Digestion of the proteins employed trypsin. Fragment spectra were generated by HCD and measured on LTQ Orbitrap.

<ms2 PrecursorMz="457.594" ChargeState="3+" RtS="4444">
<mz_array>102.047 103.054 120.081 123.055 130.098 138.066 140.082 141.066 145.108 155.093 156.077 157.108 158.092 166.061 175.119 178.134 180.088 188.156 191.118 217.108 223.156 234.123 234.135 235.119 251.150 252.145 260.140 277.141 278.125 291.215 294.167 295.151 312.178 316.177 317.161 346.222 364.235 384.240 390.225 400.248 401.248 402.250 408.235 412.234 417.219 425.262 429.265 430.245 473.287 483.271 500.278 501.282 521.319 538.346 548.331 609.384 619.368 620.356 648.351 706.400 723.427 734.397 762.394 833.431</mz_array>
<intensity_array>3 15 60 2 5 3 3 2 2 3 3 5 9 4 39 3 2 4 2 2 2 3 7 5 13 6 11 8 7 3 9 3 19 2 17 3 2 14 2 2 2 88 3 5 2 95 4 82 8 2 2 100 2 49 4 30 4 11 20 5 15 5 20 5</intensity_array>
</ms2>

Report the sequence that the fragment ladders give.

A precursor at m/z 457.594 with charge 3+ means a neutral mass of 1369.760 Da.

y ions, from the C-terminus, starting at water plus a proton (19.018):
y1 175.119: +156.101 = R
y2 312.178: +137.059 = H
y3 425.262: +113.084 = L/I
y4 538.346: +113.084 = L/I
y5 609.384: +71.038 = A
y6 723.427: +114.043 = N
Difference between MH+ and the last y ion: 647.34 = a gap that this step does not resolve

We read the b series from the N-terminus, starting from a proton (1.007):
b1 260.140: +259.133 = D with the terminal +144.10
b2 317.161: +57.021 = G
b3 430.245: +113.084 = L/I
b4 501.282: +71.037 = A
b5 648.351: +147.069 = F
b6 762.394: +114.043 = N
b7 833.431: +71.037 = A

The matched sequence, [+144.1021]-DGLAFNALIHR, has a theoretical mass of 1369.759 Da. Note that the steps do not separate L from I.

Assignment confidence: very high, 99%
Fragment assignments: b4 = 501.282, y3 = 425.262, a3 = 402.250, b3 = 430.245, imm F = 120.081, y4 = 538.346, y1 = 175.119, y5 = 609.384, b5 = 648.351, b6 = 762.394, y2 = 312.178, b2 = 317.161, y6 = 723.427, internal IH = 251.150, a5 = 620.356, b1 = 260.140, y1-NH3 = 158.092, y2-H2O = 294.167, a4 = 473.287, a6 = 734.397, b3-H2O = 412.234, y1-H2O = 157.108, y6-NH3 = 706.400, b7 = 833.431, y3-NH3 = 408.235, y2-NH3 = 295.151, y4-NH3 = 521.319, b4-H2O = 483.271, internal LIH = 364.235, internal IH-CO = 223.156